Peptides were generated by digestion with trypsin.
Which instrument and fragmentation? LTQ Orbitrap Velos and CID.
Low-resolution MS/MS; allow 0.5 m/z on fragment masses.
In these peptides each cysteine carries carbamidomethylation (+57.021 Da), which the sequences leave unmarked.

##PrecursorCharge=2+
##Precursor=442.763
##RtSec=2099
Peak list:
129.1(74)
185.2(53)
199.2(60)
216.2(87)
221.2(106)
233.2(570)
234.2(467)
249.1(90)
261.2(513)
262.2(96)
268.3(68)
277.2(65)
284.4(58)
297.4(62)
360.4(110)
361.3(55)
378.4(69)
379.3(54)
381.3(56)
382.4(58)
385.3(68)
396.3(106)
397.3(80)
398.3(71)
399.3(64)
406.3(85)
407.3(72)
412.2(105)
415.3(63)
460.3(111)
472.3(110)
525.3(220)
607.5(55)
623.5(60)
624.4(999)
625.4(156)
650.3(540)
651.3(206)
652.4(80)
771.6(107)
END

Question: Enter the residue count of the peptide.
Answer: 8 amino acid residues.

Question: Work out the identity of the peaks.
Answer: y3 +GSK[Label:13C(6)] = 297.4; y4 +D = 412.2; y5 +I = 525.3; y6 +V = 624.4; y7 +F = 771.6; b2 +IF = 261.2; b3 +V = 360.4; y6-NH3 = 607.5; a2 = 233.2; y6 M+1 = 625.4

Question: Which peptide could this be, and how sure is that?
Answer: IFVIDGSK[Label:13C(6)]
Confidence: very high, 99%

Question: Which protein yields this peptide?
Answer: CAAX prenyl protease 1 (STE24, P47154), residues 250 to 257.